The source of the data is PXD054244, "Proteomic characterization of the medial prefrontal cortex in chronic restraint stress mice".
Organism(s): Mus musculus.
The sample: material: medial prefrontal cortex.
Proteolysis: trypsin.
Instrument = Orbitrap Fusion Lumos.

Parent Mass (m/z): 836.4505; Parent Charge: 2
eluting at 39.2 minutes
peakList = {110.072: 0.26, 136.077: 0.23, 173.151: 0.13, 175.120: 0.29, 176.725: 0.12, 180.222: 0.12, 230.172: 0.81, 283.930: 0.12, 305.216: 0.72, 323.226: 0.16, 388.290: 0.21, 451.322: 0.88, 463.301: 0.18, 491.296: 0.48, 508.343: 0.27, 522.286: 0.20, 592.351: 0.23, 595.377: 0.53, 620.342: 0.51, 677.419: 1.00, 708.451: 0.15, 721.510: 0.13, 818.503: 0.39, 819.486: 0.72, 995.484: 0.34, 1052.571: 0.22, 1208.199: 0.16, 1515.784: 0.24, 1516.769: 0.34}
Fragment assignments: 136.08 (immonium Y) | 305.22 (intact tag) | 451.32 (y1) | 463.30 (a1) | 491.30 (b1) | 620.34 (b2) | 677.42 (y3) | 995.48 (b5) | 1052.57 (y6)
Sequence: (+304.21)-WEPYDPEK(+304.21) [0.90]
Molecular formula: C66[13C]14H116N12[15N]4O22
Monoisotopic mass: 1670.8801 Da
Explained intensity: 45%
Cleavages seen: 4 of 7
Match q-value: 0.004
Order not fixed by the main ion series: P3-D5, P6-E7